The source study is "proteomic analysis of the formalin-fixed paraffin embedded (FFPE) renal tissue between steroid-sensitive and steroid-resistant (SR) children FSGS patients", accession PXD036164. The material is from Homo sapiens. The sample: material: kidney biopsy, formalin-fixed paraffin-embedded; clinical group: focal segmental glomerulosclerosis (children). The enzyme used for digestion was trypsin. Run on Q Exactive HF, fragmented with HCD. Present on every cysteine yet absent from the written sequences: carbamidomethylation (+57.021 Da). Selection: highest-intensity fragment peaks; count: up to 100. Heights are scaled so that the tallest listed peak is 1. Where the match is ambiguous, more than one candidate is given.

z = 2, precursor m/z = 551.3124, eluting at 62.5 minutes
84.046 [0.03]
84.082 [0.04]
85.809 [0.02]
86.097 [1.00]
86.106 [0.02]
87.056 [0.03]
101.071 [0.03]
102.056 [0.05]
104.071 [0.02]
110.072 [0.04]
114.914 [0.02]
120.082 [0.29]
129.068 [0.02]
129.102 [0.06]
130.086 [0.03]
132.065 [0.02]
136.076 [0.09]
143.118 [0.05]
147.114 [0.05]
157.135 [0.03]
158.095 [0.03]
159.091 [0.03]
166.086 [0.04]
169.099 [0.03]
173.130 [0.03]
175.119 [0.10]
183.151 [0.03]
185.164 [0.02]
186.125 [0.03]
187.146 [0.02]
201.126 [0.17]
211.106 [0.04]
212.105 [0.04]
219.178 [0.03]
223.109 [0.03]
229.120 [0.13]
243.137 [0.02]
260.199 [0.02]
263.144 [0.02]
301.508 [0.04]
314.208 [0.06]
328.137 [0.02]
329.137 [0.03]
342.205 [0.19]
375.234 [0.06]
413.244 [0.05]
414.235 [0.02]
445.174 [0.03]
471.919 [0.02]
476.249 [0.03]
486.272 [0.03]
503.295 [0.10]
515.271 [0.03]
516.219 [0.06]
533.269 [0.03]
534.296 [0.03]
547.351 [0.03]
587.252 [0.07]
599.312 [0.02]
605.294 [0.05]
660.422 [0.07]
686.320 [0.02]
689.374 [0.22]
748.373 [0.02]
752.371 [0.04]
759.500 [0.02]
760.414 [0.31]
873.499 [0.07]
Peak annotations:
175.12	y1 +R
375.23	y3 +SL
503.30	y4 +Q
689.37	y5 +W
760.41	y6 +A
873.50	y7 +L
229.12	b2 +(+27.99)-SL
342.21	b3 +L
413.24	b4 +A
599.31	b5 +W
158.10	y1-NH3
486.27	y4-NH3
211.11	b2-H2O
201.13	a2
314.21	a3
84.05	imm(Q-NH3)
86.10	imm(L/I)
101.07	imm(Q)
159.09	imm(W)
First choice: (+27.99)-SLLAWQSLR, high, 85%; alternatively anything else, very low, 15%
Elemental formula: C50H80N14O14; Monoisotopic mass: 1100.5978 Da; Explained intensity: 58%; From protein: Plectin (PLEC, Q15149); Neutral mass: 1100.610 Da; Order not fixed by the main ion series: S1-L2, S7-L8